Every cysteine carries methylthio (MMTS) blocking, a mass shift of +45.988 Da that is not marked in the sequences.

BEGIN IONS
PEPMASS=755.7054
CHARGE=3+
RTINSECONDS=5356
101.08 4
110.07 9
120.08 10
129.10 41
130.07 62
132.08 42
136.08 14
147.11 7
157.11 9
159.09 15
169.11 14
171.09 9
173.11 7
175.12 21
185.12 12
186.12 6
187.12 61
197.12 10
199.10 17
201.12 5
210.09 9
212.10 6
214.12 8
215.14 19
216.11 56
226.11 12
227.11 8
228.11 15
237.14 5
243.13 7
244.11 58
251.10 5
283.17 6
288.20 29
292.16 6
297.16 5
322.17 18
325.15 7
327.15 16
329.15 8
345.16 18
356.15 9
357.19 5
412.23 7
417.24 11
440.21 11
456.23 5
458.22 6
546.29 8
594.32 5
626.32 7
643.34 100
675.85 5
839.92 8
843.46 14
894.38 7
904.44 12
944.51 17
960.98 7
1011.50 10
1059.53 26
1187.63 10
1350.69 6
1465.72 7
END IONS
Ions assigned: 175.12 (y1 +R), 288.20 (y2 +I), 417.24 (y3 +E), 546.29 (y4 +E), 643.34 (y5 +P), 322.17 (y5²⁺), 843.46 (y7 +SI), 944.51 (y8 +T), 1059.53 (y9 +D), 1187.63 (y10 +K), 594.32 (y10²⁺), 1350.69 (y11 +Y), 675.85 (y11²⁺), 1465.72 (y12 +D), 839.92 (y14²⁺ +NV), 904.44 (y15²⁺ +E), 960.98 (y16²⁺ +I), 1011.50 (y17²⁺ +T), 244.11 (b2 +GW), 345.16 (b3 +T), 626.32 (y5-NH3), 327.15 (b3-H2O), 216.11 (a2), 214.12 (internal-NV), 292.16 (internal-YK), 136.08 (imm. Y), 159.09 (imm. W)
Suggested sequence: GWTIENVDYKDTSIPEEIR
Match probability: 99%
Modifications: none
Mass error: -0.8 ppm
Explained intensity: 51%
Backbone bonds with an ion: 15 of 18
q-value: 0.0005

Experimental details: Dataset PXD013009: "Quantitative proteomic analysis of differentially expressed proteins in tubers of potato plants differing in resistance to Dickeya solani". Sample from Solanum tuberosum. The sample: material: tuber tissue. Peptides were produced with trypsin as the protease. MS/MS acquired on Q Exactive.